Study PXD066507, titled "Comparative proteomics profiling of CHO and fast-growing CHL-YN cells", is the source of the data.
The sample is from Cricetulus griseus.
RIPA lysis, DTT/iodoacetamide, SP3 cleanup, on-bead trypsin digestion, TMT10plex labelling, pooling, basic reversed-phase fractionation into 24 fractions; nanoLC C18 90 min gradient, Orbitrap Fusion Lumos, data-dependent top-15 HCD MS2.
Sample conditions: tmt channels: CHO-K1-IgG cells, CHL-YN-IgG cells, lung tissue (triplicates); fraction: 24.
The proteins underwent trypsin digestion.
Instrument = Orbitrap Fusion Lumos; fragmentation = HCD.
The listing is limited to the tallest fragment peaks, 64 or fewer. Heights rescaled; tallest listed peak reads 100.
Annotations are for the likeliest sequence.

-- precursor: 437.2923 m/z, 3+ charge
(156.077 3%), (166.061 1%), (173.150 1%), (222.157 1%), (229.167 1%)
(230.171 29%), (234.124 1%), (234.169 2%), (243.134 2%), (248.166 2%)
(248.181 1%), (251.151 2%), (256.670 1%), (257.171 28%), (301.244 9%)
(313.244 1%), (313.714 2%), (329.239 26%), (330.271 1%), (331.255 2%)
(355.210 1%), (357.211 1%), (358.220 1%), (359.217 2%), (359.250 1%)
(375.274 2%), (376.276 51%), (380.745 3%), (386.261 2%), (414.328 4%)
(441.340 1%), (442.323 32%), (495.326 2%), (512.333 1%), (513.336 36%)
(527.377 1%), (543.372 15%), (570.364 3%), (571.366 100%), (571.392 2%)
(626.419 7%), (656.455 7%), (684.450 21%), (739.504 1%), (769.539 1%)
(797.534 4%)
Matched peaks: y_1 +K[TMT6plex] 376.276, y_2 +H 513.336, y_2(2+) 257.171, y_3 +L 626.419, y_3(2+) 313.714, y_4 +I 739.504, b_1 +[TMT6plex]-V 329.239, b_2 +I 442.323, b_3 +E 571.366, b_4 +I 684.450, b_5 +L 797.534, y_1-NH3 359.250, y_2-H2O 495.326, a_1 301.244, a_2 414.328, a_3 543.372, a_4 656.455, a_5 769.539, IE internal 243.134, LH internal 251.151, cleaved tag 230.171
Potential peptides:
* [TMT6plex]-VIEILHK[TMT6plex], very strong
Elemental formula: C56[13C]8H110N12[15N]2O14
Precursor mass error: +1.2 ppm
Explained intensity: 90%
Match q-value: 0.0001